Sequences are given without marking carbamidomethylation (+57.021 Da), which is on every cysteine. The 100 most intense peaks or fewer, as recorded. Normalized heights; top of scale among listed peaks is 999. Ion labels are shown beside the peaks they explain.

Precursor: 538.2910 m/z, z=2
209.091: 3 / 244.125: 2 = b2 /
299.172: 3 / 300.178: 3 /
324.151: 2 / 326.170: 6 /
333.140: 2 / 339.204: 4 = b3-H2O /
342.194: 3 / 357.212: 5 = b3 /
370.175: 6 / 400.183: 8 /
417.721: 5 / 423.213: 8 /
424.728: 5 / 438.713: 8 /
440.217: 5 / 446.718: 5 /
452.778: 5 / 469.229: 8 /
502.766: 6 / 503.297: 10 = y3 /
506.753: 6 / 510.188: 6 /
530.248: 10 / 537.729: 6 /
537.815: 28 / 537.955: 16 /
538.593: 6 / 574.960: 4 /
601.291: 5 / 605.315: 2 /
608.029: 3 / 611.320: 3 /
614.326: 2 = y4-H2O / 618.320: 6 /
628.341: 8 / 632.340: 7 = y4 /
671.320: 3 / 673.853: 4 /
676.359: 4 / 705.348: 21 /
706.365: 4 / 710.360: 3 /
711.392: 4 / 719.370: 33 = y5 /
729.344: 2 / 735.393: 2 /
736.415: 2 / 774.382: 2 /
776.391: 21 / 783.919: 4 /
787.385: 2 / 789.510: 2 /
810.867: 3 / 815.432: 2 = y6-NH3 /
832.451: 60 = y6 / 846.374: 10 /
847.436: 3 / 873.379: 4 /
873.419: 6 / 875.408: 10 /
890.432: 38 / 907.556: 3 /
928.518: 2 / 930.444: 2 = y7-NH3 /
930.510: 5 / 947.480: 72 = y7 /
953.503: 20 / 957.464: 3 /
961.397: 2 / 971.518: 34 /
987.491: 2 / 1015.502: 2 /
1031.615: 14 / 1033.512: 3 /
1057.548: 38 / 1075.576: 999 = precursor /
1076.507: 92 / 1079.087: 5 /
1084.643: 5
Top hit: KDISENK(hib)R
Est. probability: 40%

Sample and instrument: The biological source of the sample is Mus musculus. Sample conditions: material: kidney. Digested with trypsin. Instrument for these spectra: timsTOF Pro. Multiply charged fragments may be listed at their singly charged m/z, since the data were charge-deconvoluted.